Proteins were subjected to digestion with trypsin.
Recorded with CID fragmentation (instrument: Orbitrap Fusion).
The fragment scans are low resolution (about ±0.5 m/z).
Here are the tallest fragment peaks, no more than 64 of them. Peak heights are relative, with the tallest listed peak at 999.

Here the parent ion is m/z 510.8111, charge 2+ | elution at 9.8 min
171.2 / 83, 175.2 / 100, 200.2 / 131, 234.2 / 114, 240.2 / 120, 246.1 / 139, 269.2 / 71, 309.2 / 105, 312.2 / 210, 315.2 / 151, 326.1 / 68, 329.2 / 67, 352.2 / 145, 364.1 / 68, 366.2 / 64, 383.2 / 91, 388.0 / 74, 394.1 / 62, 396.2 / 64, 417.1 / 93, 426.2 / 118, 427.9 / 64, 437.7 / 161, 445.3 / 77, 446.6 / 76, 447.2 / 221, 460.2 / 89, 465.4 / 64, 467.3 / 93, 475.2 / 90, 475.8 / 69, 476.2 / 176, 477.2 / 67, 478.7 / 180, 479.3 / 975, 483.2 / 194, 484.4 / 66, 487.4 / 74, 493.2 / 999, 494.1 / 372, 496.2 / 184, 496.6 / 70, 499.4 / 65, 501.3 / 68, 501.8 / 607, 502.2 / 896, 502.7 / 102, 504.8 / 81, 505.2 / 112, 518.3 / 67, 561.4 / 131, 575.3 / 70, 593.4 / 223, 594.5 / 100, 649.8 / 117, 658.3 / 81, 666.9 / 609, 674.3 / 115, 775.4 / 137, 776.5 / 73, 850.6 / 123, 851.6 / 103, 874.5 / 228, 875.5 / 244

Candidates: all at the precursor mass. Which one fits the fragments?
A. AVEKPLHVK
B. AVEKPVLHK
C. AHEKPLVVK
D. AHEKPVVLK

A

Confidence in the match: very high, 99%
Fragment ions: y(2) (246.1), y(3) (383.2), y(4) (496.2), y(5) (593.4), y(7) (850.6), b(2) (171.2), b(7) (775.4), b(8) (874.5), y(3)-NH3 (366.2), y(4)-NH3 (479.3), y(5)-H2O (575.3), p-H2O²⁺ (502.2), y(5) isotope (594.5), b(7) isotope (776.5)